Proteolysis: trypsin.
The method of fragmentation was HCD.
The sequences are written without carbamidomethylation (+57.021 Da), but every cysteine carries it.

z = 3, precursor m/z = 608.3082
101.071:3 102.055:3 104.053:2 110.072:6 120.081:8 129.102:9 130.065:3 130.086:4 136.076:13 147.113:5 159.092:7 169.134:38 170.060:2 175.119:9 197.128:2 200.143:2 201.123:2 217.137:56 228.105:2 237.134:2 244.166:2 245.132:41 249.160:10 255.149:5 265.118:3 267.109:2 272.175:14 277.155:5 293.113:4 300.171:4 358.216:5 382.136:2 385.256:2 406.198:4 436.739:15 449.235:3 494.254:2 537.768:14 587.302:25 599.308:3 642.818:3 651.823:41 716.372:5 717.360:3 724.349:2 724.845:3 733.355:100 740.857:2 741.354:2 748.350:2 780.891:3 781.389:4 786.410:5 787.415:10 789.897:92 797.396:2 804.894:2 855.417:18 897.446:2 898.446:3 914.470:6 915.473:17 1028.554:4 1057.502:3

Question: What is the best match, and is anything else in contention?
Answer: LMIYEVSN(deam)RPSGVSNR
Match confidence: very high, 98%

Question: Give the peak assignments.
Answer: 175.12 [y1], 716.37 [y7], 436.74 [y8²⁺], 494.25 [y9²⁺], 537.77 [y10²⁺], 587.30 [y11²⁺], 651.82 [y12²⁺], 733.36 [y13²⁺], 789.90 [y14²⁺], 855.42 [y15²⁺], 245.13 [b2], 358.22 [b3], 1057.50 [y10-NH3], 642.82 [y12-H2O²⁺], 724.35 [y13-H2O²⁺], 724.85 [y13-NH3²⁺], 780.89 [y14-H2O²⁺], 781.39 [y14-NH3²⁺], 217.14 [a2], 249.16 [internal IY-CO], 265.12 [internal YE-CO], 277.16 [internal IY], 293.11 [internal YE], 406.20 [internal IYE], 102.06 [imm(E)], 104.05 [imm(M)], 136.08 [imm(Y)]